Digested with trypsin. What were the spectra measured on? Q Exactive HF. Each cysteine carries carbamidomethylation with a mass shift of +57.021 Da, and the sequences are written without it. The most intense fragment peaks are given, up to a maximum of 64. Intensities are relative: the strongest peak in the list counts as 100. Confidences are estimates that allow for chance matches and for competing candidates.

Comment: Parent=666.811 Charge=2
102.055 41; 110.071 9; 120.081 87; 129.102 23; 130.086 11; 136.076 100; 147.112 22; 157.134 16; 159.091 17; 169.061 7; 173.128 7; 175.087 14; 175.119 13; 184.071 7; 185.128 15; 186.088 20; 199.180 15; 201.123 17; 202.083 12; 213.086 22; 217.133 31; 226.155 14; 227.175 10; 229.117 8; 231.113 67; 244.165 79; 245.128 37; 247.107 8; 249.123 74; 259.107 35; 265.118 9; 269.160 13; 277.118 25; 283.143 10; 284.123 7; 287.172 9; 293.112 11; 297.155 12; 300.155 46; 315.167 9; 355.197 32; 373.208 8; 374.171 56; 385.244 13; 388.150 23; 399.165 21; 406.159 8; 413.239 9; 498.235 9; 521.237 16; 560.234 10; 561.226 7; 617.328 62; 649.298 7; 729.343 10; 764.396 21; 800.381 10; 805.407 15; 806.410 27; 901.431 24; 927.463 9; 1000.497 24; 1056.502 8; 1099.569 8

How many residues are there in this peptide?
10 amino acid residues.

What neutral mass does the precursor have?
(m/z − 1.00728) × 2 = 1331.607 Da.

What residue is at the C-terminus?
Lysine, i.e. K.

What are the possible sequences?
{"EFEYFPFEPK": "99%"}

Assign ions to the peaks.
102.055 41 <a1>; 110.071 9 <n/a>; 120.081 87 <imm. F>; 129.102 23 <y1-H2O>; 130.086 11 <y1-NH3>; 136.076 100 <imm. Y>; 147.112 22 <y1>; 157.134 16 <n/a>; 159.091 17 <n/a>; 169.061 7 <n/a>; 173.128 7 <n/a>; 175.087 14 <n/a>; 175.119 13 <n/a>; 184.071 7 <n/a>; 185.128 15 <n/a>; 186.088 20 <n/a>; 199.180 15 <n/a>; 201.123 17 <n/a>; 202.083 12 <n/a>; 213.086 22 <n/a>; 217.133 31 <int(FP-CO)>; 226.155 14 <y2-H2O>; 227.175 10 <n/a>; 229.117 8 <n/a>; 231.113 67 <n/a>; 244.165 79 <y2>; 245.128 37 <int(FP)>; 247.107 8 <n/a>; 249.123 74 <a2>; 259.107 35 <b2-H2O>; 265.118 9 <int(EY-CO)>; 269.160 13 <n/a>; 277.118 25 <b2>; 283.143 10 <n/a>; 284.123 7 <n/a>; 287.172 9 <n/a>; 293.112 11 <int(EY)>; 297.155 12 <n/a>; 300.155 46 <n/a>; 315.167 9 <n/a>; 355.197 32 <y3-H2O>; 373.208 8 <y3>; 374.171 56 <int(PFE)>; 385.244 13 <n/a>; 388.150 23 <b3-H2O>; 399.165 21 <n/a>; 406.159 8 <b3>; 413.239 9 <n/a>; 498.235 9 <n/a>; 521.237 16 <int(FPFE)>; 560.234 10 <n/a>; 561.226 7 <n/a>; 617.328 62 <y5>; 649.298 7 <n/a>; 729.343 10 <n/a>; 764.396 21 <y6>; 800.381 10 <n/a>; 805.407 15 <n/a>; 806.410 27 <n/a>; 901.431 24 <n/a>; 927.463 9 <y7>; 1000.497 24 <n/a>; 1056.502 8 <y8>; 1099.569 8 <n/a>

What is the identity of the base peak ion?
The ion at m/z 136.076 is imm. Y, corresponding to the immonium ion of tyrosine.

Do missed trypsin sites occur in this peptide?
Zero missed sites.